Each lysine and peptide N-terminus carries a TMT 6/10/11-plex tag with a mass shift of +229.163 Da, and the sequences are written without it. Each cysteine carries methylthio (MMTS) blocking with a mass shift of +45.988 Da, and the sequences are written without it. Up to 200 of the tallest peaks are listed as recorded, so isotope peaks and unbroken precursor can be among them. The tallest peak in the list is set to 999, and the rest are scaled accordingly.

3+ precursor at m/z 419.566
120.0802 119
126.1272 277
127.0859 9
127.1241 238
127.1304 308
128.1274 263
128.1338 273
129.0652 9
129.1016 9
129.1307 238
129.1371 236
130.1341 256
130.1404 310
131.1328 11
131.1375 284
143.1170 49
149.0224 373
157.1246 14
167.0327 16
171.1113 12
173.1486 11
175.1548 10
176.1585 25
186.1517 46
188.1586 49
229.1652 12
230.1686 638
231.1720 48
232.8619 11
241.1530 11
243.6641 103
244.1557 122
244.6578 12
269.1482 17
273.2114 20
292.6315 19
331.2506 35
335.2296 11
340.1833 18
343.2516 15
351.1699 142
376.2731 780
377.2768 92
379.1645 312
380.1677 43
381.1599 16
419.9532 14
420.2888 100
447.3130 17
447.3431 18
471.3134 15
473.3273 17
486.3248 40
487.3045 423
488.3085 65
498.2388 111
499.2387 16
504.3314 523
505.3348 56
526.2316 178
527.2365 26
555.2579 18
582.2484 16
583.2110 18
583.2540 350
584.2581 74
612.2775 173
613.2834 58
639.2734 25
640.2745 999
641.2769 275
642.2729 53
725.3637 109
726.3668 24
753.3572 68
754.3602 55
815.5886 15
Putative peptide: CFGGLQK
Assignment confidence: 99%
Mods: only the fixed ones
Chemical formula: C50[13C]8H95N11[15N]2O13S2
Calculated mass: 1255.6823 Da
Share of listed intensity explained: 88%
Precursor neutral mass: 1255.676 Da
Stretches of unproven order: none
Assignments: 376.2731 y1 | 504.3314 y2 | 379.1645 b1 | 526.2316 b2 | 583.2540 b3 | 640.2745 b4 | 753.3572 b5 | 487.3045 y2-NH3 | 244.1557 y2-NH3++ | 351.1699 a1 | 498.2388 a2 | 555.2579 a3 | 612.2775 a4 | 725.3637 a5 | 143.1170 internal GL-CO | 171.1113 internal GL | 120.0802 F immonium | 230.1686 intact tag | 126.1272 reporter | 127.1241 reporter | 127.1304 reporter | 128.1274 reporter | 128.1338 reporter | 129.1307 reporter | 129.1371 reporter | 130.1341 reporter | 130.1404 reporter | 131.1328 reporter | 131.1375 reporter | 231.1720 intact tag iso1 | 244.6578 y2-NH3++ iso1 | 377.2768 y1 iso1 | 380.1677 b1 iso1 | 488.3085 y2-NH3 iso1 | 499.2387 a2 iso1 | 505.3348 y2 iso1 | 527.2365 b2 iso1 | 584.2581 b3 iso1 | 613.2834 a4 iso1 | 641.2769 b4 iso1 | 726.3668 a5 iso1 | 754.3602 b5 iso1

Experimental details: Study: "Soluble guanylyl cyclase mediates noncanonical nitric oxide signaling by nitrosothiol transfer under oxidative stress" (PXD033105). The study's record names Mus musculus and Rattus norvegicus. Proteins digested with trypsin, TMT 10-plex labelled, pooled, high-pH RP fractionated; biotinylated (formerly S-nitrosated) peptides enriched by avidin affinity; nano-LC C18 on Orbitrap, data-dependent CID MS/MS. Enzyme used for proteolysis: trypsin. For these measurements the instrument was Q Exactive HF.